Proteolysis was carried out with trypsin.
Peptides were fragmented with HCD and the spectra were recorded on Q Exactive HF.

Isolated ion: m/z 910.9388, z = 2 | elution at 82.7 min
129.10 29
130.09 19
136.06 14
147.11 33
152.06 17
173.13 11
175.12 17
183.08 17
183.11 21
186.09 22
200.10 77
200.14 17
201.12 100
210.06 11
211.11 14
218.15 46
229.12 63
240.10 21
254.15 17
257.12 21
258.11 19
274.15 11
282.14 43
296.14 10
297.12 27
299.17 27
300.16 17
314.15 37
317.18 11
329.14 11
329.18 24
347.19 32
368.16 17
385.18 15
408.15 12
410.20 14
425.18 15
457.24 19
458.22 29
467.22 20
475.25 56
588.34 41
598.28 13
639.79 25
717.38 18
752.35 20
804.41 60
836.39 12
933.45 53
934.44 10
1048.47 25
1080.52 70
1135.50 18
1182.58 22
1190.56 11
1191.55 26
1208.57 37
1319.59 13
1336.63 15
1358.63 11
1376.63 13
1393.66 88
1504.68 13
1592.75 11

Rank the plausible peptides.
EVAQGQQFESEIQEAK
Posterior probability: 99%

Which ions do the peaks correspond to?
y1-H2O: 129.10
y1-NH3: 130.09
y1: 147.11
int. QG: 186.09
int. AQ: 200.10
y2-H2O: 200.14
a2: 201.12
b2-H2O: 211.11
y2: 218.15
b2: 229.12
int. QE-H2O: 240.10
int. QQ: 257.12
int. QE: 258.11
b3-H2O: 282.14
int. VAQ: 299.17
b3: 300.16
int. QGQ: 314.15
int. QEA: 329.14
y3-H2O: 329.18
y3: 347.19
int. AQGQ: 385.18
b4-H2O: 410.20
y4-H2O: 457.24
y4-NH3: 458.22
y8 2+: 467.22
y4: 475.25
y5: 588.34
y6: 717.38
y13-H2O 2+: 752.35
y7: 804.41
y8: 933.45
y9: 1080.52
y10-H2O: 1190.56
y10-NH3: 1191.55
y10: 1208.57
y11-NH3: 1319.59
y11: 1336.63
y12-NH3: 1376.63
y12: 1393.66
y13-NH3: 1504.68
y14: 1592.75